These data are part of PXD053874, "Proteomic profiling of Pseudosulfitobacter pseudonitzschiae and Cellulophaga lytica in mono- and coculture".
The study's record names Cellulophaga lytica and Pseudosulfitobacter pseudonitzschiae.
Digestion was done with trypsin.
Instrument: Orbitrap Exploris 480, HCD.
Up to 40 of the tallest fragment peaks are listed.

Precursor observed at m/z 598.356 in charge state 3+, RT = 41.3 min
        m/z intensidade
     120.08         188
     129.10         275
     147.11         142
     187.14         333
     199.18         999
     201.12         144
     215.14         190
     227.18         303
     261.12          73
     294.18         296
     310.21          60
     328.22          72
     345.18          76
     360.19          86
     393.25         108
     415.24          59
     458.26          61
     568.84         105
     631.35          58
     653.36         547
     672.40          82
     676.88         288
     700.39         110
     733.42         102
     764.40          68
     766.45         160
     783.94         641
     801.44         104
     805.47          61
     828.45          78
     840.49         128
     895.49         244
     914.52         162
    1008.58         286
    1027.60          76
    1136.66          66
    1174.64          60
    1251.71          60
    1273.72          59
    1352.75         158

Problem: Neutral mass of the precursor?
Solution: Multiplying (m/z − 1.00728) by 3 gives a neutral mass of 1792.046 Da.

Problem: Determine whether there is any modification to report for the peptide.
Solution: None to report.

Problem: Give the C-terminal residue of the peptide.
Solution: That is lysine (K).

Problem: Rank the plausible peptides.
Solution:
  IITITDKLEIPYVFK | 99%

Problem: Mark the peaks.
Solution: F immonium at 120.08, y1-H2O at 129.10, y1 at 147.11, int IT-CO at 187.14, a2 at 199.18, int IT at 215.14, b2 at 227.18, int PY at 261.12, y2 at 294.18, b3-H2O at 310.21, b3 at 328.22, int TDK at 345.18, int PYV at 360.19, y3 at 393.25, int ITDK at 458.26, y9++ at 568.84, y5 at 653.36, y11++ at 676.88, y12++ at 733.42, y6 at 766.45, y13++ at 783.94, y14++ at 840.49, y7 at 895.49, y8 at 1008.58, b9 at 1027.60, y10 at 1251.71, y11 at 1352.75

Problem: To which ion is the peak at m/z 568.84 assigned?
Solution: m/z 568.84 is assigned as y9++, that is, the last 9 residues (KLEIPYVFK), charge 2+.

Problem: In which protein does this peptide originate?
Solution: 3-deoxy-8-phosphooctulonate synthase (Celly_2269, F0RG98, Cellulophaga lytica), residues 39 to 53.